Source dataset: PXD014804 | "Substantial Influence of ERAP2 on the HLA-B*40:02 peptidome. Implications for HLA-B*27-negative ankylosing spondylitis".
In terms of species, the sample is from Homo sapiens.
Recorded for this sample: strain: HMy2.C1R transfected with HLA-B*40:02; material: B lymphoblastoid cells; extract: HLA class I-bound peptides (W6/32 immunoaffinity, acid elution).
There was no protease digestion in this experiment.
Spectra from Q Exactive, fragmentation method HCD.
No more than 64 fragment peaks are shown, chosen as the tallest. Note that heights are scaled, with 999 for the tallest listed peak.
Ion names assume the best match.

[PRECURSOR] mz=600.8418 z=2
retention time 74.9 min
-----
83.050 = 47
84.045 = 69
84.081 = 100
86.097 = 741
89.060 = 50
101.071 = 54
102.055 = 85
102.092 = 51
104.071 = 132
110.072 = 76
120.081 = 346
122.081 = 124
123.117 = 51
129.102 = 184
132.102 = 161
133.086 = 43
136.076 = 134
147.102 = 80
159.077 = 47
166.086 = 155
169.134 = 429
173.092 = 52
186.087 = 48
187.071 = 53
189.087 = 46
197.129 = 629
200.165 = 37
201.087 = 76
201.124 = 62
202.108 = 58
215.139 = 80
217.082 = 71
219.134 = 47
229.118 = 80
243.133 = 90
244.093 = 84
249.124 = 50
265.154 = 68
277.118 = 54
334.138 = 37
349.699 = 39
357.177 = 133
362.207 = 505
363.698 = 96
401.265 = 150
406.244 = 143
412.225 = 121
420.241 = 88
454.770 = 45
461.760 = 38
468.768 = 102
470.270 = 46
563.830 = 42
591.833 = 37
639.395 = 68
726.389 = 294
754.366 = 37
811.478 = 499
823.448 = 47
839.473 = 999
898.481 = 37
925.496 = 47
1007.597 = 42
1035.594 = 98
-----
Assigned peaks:
* 166.086 = y1 +F
* 265.154 = y2 +V
* 362.207 = y3 +P
* 201.087 = b2 +AE
* 470.270 = b4 +IR
* 726.389 = b6 +QQ
* 363.698 = b6^2
* 839.473 = b7 +I
* 420.241 = b7^2
* 468.768 = b8^2 +P
* 1035.594 = b9 +V
* 173.092 = a2
* 811.478 = a7
* 1007.597 = a9
* 591.833 = parent-H2O^2
* 169.134 = int PV-CO
* 197.129 = int PV
* 215.139 = int EI-CO
* 243.133 = int EI
* 84.045 = imm. E-H2O
* 86.097 = imm. L/I
* 101.071 = imm. Q
* 102.055 = imm. E
* 120.081 = imm. F
Potential peptides:
* AEIRQQIPVF (99%)
Theoretical neutral mass: 1199.6663 Da | Precursor error: +2.3 ppm | Intensity explained: 66% | Bonds covered: 6 of 9 | Protein's organism: Homo sapiens | Precursor neutral mass: 1199.669 Da | Order taken from the database: A1-E2, I3-R4